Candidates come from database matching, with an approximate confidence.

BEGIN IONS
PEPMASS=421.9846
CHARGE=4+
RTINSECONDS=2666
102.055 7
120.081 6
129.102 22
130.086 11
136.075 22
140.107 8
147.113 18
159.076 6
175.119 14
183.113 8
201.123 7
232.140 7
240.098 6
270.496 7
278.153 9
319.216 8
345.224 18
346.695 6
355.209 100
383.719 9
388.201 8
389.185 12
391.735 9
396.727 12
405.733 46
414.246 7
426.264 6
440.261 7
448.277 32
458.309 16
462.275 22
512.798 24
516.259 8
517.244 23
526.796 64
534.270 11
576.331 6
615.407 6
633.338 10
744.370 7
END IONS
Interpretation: RRK[Propionyl]PDTIEVQQMK (85%)
Modified residues: propionylation on K3 | Monoisotopic mass: 1683.9090 Da | Intensity explained: 63% | Cleavages seen: 7 of 12 | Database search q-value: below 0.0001 | Neutral mass: 1683.909 Da | Residues whose order the peaks leave open: R1-D5
Annotation: 102.055 immonium E | 129.102 y1-H2O | 130.086 y1-NH3 | 147.113 y1 | 278.153 y2 | 346.695 b5-NH3^2+ | 355.209 b5^2+ | 388.201 y3-H2O | 389.185 y3-NH3 | 396.727 b6-H2O^2+ | 405.733 b6^2+ | 462.275 b7^2+ | 516.259 y4-H2O | 517.244 y4-NH3 | 526.796 b8^2+ | 534.270 y4 | 576.331 b9^2+ | 633.338 y5 | 744.370 y6-H2O

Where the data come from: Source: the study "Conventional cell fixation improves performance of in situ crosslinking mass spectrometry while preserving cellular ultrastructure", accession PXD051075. Organisms in this study: Escherichia coli and Homo sapiens. The sample: strain: A549; material: cells; treatment: 4% formaldehyde fixation; dose: 1 mM labeling reagent; time: 30 min labeling; medium: Ham's F-12K with 10% FBS. Proteolytic enzyme: trypsin. The instrument was Orbitrap Eclipse, and the fragmentation method was HCD.